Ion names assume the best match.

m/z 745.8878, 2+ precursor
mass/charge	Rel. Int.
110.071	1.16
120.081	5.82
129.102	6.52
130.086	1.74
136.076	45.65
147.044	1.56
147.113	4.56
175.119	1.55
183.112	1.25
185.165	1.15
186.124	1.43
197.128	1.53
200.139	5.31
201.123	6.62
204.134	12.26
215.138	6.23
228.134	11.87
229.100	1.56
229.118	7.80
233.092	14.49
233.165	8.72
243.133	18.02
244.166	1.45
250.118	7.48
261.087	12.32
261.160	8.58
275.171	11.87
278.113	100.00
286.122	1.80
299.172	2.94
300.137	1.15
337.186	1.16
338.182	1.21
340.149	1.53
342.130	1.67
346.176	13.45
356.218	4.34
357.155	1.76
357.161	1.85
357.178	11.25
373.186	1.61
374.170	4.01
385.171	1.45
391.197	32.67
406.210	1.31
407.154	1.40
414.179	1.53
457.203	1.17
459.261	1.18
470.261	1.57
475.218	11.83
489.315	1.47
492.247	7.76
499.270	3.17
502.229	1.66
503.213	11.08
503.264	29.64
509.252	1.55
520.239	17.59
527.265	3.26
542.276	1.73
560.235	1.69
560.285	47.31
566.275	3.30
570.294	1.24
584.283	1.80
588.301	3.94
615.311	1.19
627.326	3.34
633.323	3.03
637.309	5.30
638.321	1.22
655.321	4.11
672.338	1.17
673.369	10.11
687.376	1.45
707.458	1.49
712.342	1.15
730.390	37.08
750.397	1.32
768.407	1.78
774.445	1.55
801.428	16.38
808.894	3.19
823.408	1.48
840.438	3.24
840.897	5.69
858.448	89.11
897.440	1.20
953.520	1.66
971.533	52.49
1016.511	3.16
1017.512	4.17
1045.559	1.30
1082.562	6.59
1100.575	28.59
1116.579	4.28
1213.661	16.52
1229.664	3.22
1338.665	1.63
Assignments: y1 +K 147.113; y2 +G 204.134; y3 +A 275.171; y4 +M 406.210; y5 +P 503.264; y6 +G 560.285; y7 +L 673.369; y7 2+ 337.186; y8 +G 730.390; y9 +A 801.428; y10 +G 858.448; y11 +I 971.533; y12 +E 1100.575; y13 +L 1213.661; b2 +YN 278.113; b3 +L 391.197; b4 +E 520.239; b5 +I 633.323; y1-H2O 129.102; y1-NH3 130.086; y2-H2O 186.124; y12-H2O 1082.562; y12-NH3 2+ 542.276; b2-NH3 261.087; b3-H2O 373.186; b3-NH3 374.170; b4-H2O 502.229; b4-NH3 503.213; b5-H2O 615.311; b6-H2O 672.338; a2 250.118; a4 492.247; internal-NL-CO 200.139; internal-LE-CO 215.138; internal-NL 228.134; internal-PM 229.100; internal-LE 243.133; internal-GPM 286.122; internal-IGAG 299.172; internal-PMA 300.137; internal-LEI 356.218; internal-GPMA 357.161; internal-NLE 357.178; internal-NLEI 470.261; Imm-Y 136.076
Candidate: YNLEIGAGLGPMAGK
Match confidence: firm, 99%
Runners-up: n/a
Chemical formula: C66H107N17O20S
Precursor mass error: +0.8 ppm
Share of listed intensity explained: 80%
Peptide ends: one end was not made by the enzyme

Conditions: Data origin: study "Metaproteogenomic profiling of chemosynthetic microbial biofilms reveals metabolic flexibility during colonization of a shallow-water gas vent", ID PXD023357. Sample conditions: organism: microbial mat metagenome (Epsilon- and Gammaproteobacteria); material: filamentous microbial biofilm; setting: shallow-water marine gas vent, about 3 m depth; extract: total protein, Laemmli buffer and urea, in-gel trypsin digest; method: label-free nanoLC-MS/MS, C18, Q Exactive HF, data-dependent acquisition. Digested with trypsin.